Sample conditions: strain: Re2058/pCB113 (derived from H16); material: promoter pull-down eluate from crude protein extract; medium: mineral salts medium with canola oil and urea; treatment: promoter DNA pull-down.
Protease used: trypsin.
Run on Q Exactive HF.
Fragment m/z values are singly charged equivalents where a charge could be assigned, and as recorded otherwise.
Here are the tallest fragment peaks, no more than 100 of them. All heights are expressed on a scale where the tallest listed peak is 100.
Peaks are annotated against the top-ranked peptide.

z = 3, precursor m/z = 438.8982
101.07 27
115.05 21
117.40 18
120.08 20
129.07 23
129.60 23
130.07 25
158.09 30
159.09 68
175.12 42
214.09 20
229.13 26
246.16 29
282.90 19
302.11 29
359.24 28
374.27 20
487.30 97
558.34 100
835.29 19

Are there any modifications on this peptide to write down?
The answer is no.

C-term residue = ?
Arginine [R].

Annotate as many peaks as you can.
- 175.12: y1 +R
- 246.16: y2 +A
- 359.24: y3 +L
- 487.30: y5 +GA
- 558.34: y6 +A
- 115.05: b2 +GG
- 158.09: y1-NH3
- 229.13: y2-NH3
- 101.07: AG-CO internal
- 129.07: AG internal
- 302.11: DW internal
- 159.09: immonium W

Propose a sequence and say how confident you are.
#1 GGDWDLIAGALAR, 99%

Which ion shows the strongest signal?
The m/z 558.34 peak is y6, meaning the last 6 residues (AGALAR), charge 1+.

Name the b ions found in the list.
b2.

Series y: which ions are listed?
y1, y2, y3, y5 and y6.

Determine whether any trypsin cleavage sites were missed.
It has none.